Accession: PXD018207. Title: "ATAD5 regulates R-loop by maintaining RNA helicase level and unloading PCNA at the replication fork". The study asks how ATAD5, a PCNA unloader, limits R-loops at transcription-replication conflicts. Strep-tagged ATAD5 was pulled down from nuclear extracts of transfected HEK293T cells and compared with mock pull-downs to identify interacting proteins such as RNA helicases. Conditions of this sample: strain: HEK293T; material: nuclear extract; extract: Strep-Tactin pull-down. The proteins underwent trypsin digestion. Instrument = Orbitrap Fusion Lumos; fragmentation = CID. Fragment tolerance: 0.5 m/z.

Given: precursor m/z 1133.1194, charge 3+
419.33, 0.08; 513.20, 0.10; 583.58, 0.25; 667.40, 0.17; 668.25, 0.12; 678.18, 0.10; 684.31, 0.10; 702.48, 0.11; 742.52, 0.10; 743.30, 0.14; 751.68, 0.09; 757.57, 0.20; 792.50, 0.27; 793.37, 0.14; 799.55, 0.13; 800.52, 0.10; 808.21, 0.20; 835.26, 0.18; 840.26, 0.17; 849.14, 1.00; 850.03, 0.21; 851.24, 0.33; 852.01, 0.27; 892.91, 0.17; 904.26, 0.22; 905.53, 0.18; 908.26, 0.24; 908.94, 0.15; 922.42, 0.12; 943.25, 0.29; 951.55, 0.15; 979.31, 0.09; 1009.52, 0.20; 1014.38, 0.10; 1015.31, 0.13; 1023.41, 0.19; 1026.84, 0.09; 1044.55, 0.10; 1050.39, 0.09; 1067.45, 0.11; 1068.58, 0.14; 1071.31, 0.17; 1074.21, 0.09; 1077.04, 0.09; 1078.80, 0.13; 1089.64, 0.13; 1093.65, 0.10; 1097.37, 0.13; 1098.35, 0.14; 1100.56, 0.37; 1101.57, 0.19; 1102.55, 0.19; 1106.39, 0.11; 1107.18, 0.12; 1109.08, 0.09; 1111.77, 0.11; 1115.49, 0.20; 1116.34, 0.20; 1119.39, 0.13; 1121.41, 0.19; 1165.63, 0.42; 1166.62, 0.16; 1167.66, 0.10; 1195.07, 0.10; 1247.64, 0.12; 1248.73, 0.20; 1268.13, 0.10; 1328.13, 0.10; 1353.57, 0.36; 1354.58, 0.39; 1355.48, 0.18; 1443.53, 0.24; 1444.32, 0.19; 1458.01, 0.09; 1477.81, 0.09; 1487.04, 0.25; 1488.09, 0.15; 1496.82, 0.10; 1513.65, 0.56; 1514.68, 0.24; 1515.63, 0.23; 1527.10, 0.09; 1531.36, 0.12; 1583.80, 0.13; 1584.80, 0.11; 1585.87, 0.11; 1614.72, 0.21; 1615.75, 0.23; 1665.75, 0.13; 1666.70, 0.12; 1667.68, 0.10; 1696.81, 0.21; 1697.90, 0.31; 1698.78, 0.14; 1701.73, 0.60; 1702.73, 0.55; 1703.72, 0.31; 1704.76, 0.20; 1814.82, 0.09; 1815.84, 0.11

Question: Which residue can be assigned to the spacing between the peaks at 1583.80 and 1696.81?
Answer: The observed gap, 113.01, agrees with the residue mass of leucine or isoleucine (L/I), 113.08.

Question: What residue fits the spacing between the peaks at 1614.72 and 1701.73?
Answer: For a gap of 87.01, the match is serine (S), with residue mass 87.03.

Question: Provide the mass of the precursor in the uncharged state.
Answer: Applying (m/z − 1.00728) × 3 yields 3396.336 Da.

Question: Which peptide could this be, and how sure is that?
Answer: VSC[+57.0215]HTTC[+57.0215]YRPAC[+47.9847]VISTC[+57.0215]PRPVC[+57.0215]C[+57.0215]ASSC[+57.0215]C[+57.0215] (85%); or something unlisted (15%)

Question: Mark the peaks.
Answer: 513.20 (y4), 583.58 (b9++), 667.40 (b11++), 757.57 (y12++), 792.50 (b13++), 849.14 (b14++), 851.24 (y14++), 904.26 (y7), 908.26 (y15++), 943.25 (b16++), 1009.52 (b8), 1068.58 (y18++), 1100.56 (y9 or y27+++), 1165.63 (b9), 1166.62 (b9 13C), 1195.07 (y20++), 1247.64 (b21++), 1353.57 (y11), 1443.53 (b24++), 1458.01 (y24++), 1477.81 (b25-H2O++), 1487.04 (b25++), 1513.65 (y12), 1514.68 (y12 13C), 1583.80 (b13), 1584.80 (b13 13C), 1614.72 (y13), 1615.75 (y13 13C), 1696.81 (b14), 1701.73 (y14), 1702.73 (y14 13C), 1814.82 (y15), 1815.84 (y15 13C)